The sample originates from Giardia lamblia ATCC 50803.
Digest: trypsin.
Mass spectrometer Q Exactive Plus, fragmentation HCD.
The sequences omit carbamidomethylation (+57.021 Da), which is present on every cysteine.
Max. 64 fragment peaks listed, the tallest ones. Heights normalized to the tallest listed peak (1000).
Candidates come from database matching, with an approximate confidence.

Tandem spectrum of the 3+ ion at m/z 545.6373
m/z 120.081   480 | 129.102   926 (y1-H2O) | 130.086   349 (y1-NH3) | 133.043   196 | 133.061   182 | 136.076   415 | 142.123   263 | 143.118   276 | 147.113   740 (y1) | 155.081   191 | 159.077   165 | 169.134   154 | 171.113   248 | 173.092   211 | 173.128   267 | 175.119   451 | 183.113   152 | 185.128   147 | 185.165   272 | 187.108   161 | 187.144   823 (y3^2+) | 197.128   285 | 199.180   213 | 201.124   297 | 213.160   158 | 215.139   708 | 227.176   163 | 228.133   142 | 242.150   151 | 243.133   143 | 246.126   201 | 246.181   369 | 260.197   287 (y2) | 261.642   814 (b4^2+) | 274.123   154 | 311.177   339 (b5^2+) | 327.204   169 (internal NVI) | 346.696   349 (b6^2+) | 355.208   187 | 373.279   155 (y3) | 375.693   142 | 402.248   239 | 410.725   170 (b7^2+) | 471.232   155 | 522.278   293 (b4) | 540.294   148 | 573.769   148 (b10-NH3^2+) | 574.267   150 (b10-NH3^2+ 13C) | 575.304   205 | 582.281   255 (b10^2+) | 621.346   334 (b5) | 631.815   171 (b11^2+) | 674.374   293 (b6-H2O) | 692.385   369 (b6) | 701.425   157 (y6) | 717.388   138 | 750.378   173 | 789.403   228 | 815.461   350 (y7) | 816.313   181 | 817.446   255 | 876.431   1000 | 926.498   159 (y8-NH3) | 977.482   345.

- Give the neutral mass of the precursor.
  Subtract 1.00728 from the m/z and multiply the result by 3: 1633.890 Da.

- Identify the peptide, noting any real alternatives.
  HRLDVAQNDNVILK [confident, 99%]